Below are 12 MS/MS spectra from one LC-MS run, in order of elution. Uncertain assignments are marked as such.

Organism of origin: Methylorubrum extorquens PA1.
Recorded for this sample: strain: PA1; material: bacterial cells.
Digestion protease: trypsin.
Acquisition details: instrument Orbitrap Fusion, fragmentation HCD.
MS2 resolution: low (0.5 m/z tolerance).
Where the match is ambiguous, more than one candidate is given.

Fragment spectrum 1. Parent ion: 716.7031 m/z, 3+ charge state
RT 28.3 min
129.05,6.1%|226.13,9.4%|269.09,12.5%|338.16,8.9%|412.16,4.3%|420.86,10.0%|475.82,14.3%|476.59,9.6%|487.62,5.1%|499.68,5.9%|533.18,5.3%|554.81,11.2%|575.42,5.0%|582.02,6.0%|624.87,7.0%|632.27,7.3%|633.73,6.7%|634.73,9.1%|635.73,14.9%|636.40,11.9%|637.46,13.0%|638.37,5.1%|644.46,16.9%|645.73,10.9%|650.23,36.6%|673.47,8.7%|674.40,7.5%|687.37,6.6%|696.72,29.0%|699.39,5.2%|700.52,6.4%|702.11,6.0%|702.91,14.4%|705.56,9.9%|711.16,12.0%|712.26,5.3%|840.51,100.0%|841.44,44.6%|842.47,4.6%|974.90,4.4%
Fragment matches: 644.46 [y6], 840.51 [y8], 420.86 [y8^2+], 634.73 [y11^2+], 635.73 [y17^3+], 637.46 [b6], 226.13 [b2-18], 582.02 [b10-18^2+], 711.16 [p-18^3+], 638.37 [b6 isotope], 841.44 [y8 isotope]
Match: (carb)-EAPKPAKDYHQPVQGNLGR (very low, 30%)
Measured neutral mass: 2147.087 Da

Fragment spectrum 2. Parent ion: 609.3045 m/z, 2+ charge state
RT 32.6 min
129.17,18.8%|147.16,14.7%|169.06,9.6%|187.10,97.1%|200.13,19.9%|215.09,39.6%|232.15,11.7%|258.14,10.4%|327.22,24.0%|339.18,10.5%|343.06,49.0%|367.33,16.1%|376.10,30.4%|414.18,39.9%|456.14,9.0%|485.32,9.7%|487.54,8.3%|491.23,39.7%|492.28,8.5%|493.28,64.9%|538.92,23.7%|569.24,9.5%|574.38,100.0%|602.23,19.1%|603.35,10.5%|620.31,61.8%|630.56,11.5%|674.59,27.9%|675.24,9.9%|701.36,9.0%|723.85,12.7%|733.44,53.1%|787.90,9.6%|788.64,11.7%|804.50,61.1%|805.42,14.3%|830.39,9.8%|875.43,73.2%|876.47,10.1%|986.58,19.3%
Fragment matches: 147.16 [y1], 376.10 [y4], 491.23 [y5], 620.31 [y6], 733.44 [y7], 367.33 [y7^2+], 804.50 [y8], 875.43 [y9], 215.09 [b2], 343.06 [b3], 414.18 [b4], 485.32 [b5], 129.17 [y1-18], 200.13 [y2-18], 602.23 [y6-18], 187.10 [a2], 492.28 [y5 isotope], 805.42 [y8 isotope], 876.47 [y9 isotope]
Match: DVQAAIEN(deam)GTAK (high, 98%)
Explained intensity: 62% | Cleavages seen: 8 of 11 | Measured neutral mass: 1216.594 Da

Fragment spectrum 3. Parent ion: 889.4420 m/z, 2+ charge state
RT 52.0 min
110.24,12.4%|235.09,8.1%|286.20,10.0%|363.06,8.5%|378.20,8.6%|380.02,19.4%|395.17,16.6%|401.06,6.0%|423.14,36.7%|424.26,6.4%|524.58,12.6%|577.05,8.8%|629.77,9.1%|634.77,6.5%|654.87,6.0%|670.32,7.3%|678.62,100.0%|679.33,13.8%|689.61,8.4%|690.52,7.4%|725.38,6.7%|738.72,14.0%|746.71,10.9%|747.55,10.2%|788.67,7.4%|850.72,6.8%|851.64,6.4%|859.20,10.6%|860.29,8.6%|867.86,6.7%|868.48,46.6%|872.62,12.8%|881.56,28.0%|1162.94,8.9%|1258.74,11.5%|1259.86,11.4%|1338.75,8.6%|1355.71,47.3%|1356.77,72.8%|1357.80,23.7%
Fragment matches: 363.06 [y3], 689.61 [y6], 788.67 [y7], 1258.74 [y12], 629.77 [y12^2+], 1355.71 [y13], 678.62 [y13^2+], 286.20 [b2], 423.14 [b3], 1338.75 [y13-17], 395.17 [a3], 110.24 [imm H], 424.26 [b3 isotope], 1259.86 [y12 isotope]
Match: (carb)-NQHPPGNMAVLVNSTR (very low, 35%)
Measured neutral mass: 1776.869 Da

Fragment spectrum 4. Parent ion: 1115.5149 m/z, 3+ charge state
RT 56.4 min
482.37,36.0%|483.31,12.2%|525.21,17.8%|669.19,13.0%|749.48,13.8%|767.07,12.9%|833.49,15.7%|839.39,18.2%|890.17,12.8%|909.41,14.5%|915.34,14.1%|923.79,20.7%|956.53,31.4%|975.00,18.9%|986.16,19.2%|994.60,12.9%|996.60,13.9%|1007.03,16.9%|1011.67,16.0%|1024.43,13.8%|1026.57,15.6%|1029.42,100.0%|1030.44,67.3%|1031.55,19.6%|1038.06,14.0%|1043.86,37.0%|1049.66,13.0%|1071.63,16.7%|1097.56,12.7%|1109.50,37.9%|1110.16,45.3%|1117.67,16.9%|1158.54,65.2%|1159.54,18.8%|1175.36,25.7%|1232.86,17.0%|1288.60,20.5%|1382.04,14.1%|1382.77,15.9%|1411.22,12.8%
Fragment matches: 482.37 [y4], 749.48 [y13^2+], 1175.36 [y21^2+], 1232.86 [y22^2+], 1382.04 [y25^2+], 986.16 [y27^3+], 1024.43 [y28^3+], 525.21 [b5], 1158.54 [b11], 1382.77 [y12-18], 923.79 [y17^2+ or b18^2+], 1029.42 [y9 or y19^2+], 1109.50 [p-18^3+], 483.31 [y4 isotope], 1159.54 [b11 isotope]
Match: TDGNHGAQVDYEPNSFGGPKQDPSFSEPPLR at M+1 (very low, 35%) / TDGN(deam)HGAQVDYEPNSFGGPKQDPSFSEPPLR (very low, 30%) / TDGNHGAQ(deam)VDYEPNSFGGPKQDPSFSEPPLR (very low, 25%)
The extra dalton could be deamidation or an isotope peak.
Measured neutral mass: 3343.523 Da (M+1 peak)

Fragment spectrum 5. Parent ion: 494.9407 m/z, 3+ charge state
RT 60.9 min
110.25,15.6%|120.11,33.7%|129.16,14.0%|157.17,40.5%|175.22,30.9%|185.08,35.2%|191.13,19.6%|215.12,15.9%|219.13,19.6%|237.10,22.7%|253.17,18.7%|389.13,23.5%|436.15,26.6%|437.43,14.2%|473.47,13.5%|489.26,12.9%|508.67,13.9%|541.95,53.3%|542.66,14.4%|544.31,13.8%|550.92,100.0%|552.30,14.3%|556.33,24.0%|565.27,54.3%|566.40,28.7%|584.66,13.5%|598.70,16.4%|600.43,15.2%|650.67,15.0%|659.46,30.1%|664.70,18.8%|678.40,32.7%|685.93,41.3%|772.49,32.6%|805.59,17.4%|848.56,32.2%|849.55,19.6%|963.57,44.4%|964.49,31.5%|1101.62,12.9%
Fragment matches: 175.22 [y1], 436.15 [y3], 565.27 [y4], 678.40 [y5], 848.56 [y7], 963.57 [y8], 550.92 [y9^2+], 600.43 [y10^2+], 185.08 [b2], 805.59 [b8], 473.47 [y8-18^2+], 157.17 [a2 or y1-18], 489.26 [p-18^3+], 110.25 [imm H], 120.11 [imm F], 849.55 [y7 isotope], 964.49 [y8 isotope]
Match: LAVVHN(deam)GIIENFR (fairly high, 95%)
Explained intensity: 53% | Cleavages seen: 9 of 12 | Measured neutral mass: 1481.800 Da

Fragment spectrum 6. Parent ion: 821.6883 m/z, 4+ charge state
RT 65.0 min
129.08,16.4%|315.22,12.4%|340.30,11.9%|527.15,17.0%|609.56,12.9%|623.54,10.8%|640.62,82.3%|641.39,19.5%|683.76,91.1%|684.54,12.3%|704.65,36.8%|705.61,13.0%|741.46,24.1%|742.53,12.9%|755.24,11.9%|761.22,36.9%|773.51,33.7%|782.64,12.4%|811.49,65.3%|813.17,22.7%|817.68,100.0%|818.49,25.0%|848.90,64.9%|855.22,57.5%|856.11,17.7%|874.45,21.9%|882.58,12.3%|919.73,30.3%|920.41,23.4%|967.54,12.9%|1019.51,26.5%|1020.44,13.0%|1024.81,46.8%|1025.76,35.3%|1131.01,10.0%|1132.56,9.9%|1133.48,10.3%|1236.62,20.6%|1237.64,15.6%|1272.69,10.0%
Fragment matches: -
Match: none found
Measured neutral mass: 3282.724 Da

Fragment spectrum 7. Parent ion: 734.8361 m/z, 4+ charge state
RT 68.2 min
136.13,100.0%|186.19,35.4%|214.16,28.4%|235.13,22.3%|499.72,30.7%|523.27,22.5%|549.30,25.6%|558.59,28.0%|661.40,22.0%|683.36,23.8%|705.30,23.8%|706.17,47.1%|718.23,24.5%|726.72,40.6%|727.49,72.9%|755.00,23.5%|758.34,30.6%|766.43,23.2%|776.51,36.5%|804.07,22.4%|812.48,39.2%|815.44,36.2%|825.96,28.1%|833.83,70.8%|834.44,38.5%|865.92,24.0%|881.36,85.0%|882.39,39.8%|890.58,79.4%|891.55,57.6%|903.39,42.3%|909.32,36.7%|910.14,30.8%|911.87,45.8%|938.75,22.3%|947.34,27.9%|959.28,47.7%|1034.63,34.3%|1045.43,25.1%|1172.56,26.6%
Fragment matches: 661.40 [y11^2+], 726.72 [y12^2+], 776.51 [y13^2+], 833.83 [y14^2+], 947.34 [y17^2+], 766.43 [b6], 881.36 [b7], 558.59 [b9^2+], 186.19 [y2-18], 911.87 [y16^2+ or b23^3+], 1172.56 [b10 or y10-18], 136.13 [imm Y], 882.39 [b7 isotope]
Match: TPHDEWDYAGVNVMMLSEQK(carb)DKDGK (very low, 15%) / TPHDEWDYAGVNVMMLSEQKDK(carb)DGK (very low, 10%)
The site of the modification is ambiguous.
Measured neutral mass: 2935.315 Da

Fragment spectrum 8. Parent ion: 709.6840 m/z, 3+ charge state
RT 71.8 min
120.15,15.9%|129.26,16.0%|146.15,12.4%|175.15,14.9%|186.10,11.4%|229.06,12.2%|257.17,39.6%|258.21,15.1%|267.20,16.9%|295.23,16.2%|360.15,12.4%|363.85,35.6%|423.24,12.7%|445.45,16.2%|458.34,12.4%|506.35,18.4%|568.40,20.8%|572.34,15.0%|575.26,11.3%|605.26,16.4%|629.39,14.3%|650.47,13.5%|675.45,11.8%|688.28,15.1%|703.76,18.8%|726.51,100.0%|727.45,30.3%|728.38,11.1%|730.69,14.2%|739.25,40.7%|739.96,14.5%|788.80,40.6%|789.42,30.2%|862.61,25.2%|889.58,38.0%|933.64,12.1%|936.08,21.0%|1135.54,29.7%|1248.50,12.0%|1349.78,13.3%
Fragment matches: 175.15 [y1], 572.34 [y5], 629.39 [y6], 726.51 [y7], 363.85 [y7^2+], 889.58 [y8], 445.45 [y8^2+], 1135.54 [y10], 568.40 [y10^2+], 1248.50 [y11], 1349.78 [y12], 675.45 [y12^2+], 739.25 [y14^2+], 788.80 [y15^2+], 862.61 [y16^2+], 936.08 [y17^2+], 257.17 [b3], 650.47 [b6], 458.34 [y4-17], 129.26 [b3^2+ or b2], 703.76 [p-18^3+], 120.15 [imm F], 727.45 [y7 isotope]
Match: AGQFFVGATLN(deam)MYPGPKGDR (fairly high, 95%)
Explained intensity: 70% | Cleavages seen: 12 of 19 | Measured neutral mass: 2126.030 Da

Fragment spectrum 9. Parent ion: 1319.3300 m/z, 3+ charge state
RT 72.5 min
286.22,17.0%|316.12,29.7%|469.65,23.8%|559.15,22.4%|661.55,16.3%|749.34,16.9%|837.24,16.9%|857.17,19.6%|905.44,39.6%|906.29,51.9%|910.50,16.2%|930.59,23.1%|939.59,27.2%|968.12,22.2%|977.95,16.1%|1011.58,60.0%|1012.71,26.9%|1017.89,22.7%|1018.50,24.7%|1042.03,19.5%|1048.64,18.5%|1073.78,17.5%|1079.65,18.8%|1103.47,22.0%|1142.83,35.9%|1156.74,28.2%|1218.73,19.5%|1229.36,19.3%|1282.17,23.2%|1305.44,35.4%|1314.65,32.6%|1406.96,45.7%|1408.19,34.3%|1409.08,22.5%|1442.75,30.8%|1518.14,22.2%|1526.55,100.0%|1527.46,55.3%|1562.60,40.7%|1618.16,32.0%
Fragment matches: 469.65 [y8^2+], 1156.74 [y20^2+], 1314.65 [y24^2+], 1406.96 [y26^2+], 1442.75 [y27^2+], 1526.55 [y29^2+], 1017.89 [y29^3+], 286.22 [b2], 559.15 [b5], 905.44 [b8], 1048.64 [y9-18], 906.29 [y25^3+ or b19-18^2+]
Match: (carb)-IEGESFQAPAAPSAGTSIAEKEAPNTEYKPLLPNQTR (very low, 35%)
Measured neutral mass: 3954.968 Da

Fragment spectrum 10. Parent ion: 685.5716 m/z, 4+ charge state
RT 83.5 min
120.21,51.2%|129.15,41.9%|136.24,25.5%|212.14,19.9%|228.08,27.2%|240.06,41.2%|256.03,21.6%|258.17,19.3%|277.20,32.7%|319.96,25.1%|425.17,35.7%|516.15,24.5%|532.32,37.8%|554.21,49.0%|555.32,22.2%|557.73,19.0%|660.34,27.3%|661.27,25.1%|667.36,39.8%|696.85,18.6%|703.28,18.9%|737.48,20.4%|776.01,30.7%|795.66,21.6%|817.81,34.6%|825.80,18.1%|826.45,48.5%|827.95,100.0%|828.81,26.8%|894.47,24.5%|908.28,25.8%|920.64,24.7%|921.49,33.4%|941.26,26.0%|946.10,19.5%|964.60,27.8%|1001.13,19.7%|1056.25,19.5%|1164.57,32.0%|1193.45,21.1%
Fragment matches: 425.17 [y3], 554.21 [y4], 667.36 [y5], 1056.25 [y17^2+], 827.95 [y21^3+], 258.17 [b2], 532.32 [b14^3+], 240.06 [b2-18], 946.10 [b17-18^2+], 136.24 [imm Y], 555.32 [y4 isotope]
Match: EQPGTDIVLHMKEDADEYLESYR at M+1 (fairly high, 90%)
Explained intensity: 34% | Cleavages seen: 6 of 22 | Measured neutral mass: 2738.257 Da (M+1 peak)

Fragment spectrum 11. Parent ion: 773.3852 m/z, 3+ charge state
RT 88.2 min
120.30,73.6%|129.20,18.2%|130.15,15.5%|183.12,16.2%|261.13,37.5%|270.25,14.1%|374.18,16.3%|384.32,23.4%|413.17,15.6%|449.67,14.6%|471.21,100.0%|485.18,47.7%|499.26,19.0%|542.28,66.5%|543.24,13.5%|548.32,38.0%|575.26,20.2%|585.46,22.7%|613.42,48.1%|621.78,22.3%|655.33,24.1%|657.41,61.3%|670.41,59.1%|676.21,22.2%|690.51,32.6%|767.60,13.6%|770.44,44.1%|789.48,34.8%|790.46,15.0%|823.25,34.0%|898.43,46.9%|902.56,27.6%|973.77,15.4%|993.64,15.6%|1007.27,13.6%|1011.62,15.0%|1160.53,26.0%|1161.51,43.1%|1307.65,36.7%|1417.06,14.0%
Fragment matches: 261.13 [y2], 374.18 [y3], 471.21 [y4], 657.41 [y6], 770.44 [y7], 898.43 [y8], 449.67 [y8^2+], 1011.62 [y9], 973.77 [y18^2+], 485.18 [b4], 613.42 [b6], 670.41 [b7], 384.32 [b8^2+], 1160.53 [b11], 1307.65 [b12], 993.64 [y9-18], 585.46 [a6], 902.56 [a9], 129.20 [b2^2+ or y1-18], 542.28 [y5 or b5], 120.30 [imm F]
Match: (carb)-GRDIGAGPYDDFLQIDAPINK (medium, 70%)
Measured neutral mass: 2317.134 Da

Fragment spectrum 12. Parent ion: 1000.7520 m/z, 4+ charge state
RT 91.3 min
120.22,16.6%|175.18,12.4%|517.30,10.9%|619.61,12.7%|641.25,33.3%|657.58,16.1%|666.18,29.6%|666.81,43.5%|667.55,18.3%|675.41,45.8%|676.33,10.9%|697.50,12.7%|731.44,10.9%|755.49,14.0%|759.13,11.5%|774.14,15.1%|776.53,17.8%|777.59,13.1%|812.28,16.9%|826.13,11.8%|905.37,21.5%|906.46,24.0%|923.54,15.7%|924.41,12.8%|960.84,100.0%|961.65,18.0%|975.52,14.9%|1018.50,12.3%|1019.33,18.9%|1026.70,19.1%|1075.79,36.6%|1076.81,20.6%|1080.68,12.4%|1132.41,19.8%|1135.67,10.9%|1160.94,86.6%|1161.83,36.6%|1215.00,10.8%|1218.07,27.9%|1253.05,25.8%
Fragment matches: -
Match: not identified
Measured neutral mass: 3998.979 Da